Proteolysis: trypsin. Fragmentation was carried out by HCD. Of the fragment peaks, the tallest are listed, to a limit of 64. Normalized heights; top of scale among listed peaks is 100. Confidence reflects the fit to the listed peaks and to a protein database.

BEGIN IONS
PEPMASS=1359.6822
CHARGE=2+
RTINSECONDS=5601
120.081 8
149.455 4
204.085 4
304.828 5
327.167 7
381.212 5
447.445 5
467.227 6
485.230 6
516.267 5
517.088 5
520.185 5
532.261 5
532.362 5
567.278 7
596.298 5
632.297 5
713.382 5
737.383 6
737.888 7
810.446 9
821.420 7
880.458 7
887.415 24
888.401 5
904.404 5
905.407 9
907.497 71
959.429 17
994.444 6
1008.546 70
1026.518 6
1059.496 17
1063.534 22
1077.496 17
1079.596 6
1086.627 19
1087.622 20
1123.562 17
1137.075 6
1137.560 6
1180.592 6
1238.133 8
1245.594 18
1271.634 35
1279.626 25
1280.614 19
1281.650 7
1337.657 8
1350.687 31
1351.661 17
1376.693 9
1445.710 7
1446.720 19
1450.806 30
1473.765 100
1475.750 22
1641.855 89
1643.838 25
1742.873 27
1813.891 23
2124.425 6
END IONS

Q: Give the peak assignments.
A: 1473.765 [y14]; 1641.855 [y16]; 907.497 [y8]; 1008.546 [y9]; 1350.687 [prec-H2O²⁺]; 1742.873 [y17]; 887.415 [b9-H2O]; 1063.534 [y22²⁺]; 1245.594 [b13]; 959.429 [b10-NH3]; 1077.496 [b11]; 1059.496 [b11-H2O]; 1123.562 [y10]; 810.446 [y7]; 1376.693 [y13]; 905.407 [b9]; 120.081 [immonium F]; 737.888 [y14²⁺ isotope]; 821.420 [y16²⁺]; 567.278 [int(PPGVDT)]; 1137.075 [y23²⁺]; 737.383 [y14²⁺]; 1026.518 [y21-NH3²⁺]; 1180.592 [y24²⁺]; 888.401 [b9-NH3]; 713.382 [y6]; 632.297 [b6-H2O]

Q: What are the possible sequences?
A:
  IMNSFGPSAATPAPPGVDTPPPSRPEK (secure)

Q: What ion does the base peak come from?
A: The signal at m/z 1473.765 is annotated y14: the last 14 residues (PPGVDTPPPSRPEK), charge 1+.

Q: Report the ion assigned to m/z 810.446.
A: Peak m/z 810.446 -> y7: the last 7 residues (PPSRPEK), charge 1+.

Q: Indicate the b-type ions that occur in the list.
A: b9, b11 and b13.